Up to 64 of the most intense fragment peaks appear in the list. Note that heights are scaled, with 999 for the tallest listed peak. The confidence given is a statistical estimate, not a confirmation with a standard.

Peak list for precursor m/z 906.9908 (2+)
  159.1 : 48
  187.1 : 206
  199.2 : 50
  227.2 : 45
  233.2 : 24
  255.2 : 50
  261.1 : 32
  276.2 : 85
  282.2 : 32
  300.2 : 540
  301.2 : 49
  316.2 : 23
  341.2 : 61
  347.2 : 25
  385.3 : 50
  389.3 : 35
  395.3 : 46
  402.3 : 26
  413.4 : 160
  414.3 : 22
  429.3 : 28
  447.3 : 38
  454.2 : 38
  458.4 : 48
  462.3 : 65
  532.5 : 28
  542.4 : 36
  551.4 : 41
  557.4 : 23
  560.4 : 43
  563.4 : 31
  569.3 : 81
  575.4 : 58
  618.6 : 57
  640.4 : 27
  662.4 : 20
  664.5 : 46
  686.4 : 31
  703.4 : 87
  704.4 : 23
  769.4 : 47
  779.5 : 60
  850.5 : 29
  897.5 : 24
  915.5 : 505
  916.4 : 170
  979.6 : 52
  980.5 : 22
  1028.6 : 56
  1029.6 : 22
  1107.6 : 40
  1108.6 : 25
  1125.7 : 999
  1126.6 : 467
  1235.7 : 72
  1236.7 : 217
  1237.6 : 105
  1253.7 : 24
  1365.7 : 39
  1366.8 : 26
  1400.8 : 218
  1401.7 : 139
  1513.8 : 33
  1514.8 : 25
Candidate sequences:
1. SVLIFQPLPDQIDAEK (very high, 99%)
Mods: none
Theoretical neutral mass: 1811.9669 Da
Mass error: +0.1 ppm
Intensity explained: 82%
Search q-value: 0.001
Precursor neutral mass: 1811.967 Da
Stretches of unproven order: S1-V2, P9-D10, E15-K16
Matched peaks: 276.2 [y2], 347.2 [y3], 462.3 [y4], 575.4 [y5], 703.4 [y6], 915.5 [y8], 458.4 [y8++], 1028.6 [y9], 1125.7 [y10], 563.4 [y10++], 1253.7 [y11], 1400.8 [y12], 1513.8 [y13], 187.1 [b2], 300.2 [b3], 413.4 [b4], 560.4 [b5], 557.4 [y5-H2O], 686.4 [y6-NH3], 897.5 [y8-H2O], 1107.6 [y10-H2O], 1235.7 [y11-H2O], 1236.7 [y11-NH3], 282.2 [b3-H2O], 395.3 [b4-H2O], 542.4 [b5-H2O], 159.1 [a2], 385.3 [a4], 532.5 [a5], 414.3 [b4 iso1], 704.4 [y6 iso1], 916.4 [y8 iso1], 1029.6 [y9 iso1], 1126.6 [y10 iso1], 1237.6 [y11-NH3 iso1], 1401.7 [y12 iso1], 1514.8 [y13 iso1]

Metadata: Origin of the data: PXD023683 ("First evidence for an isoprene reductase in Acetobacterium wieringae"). The peptides result from digestion with trypsin. Acquired on Orbitrap Fusion Lumos with HCD. Fragment masses are of low resolution, good to about 0.5 m/z.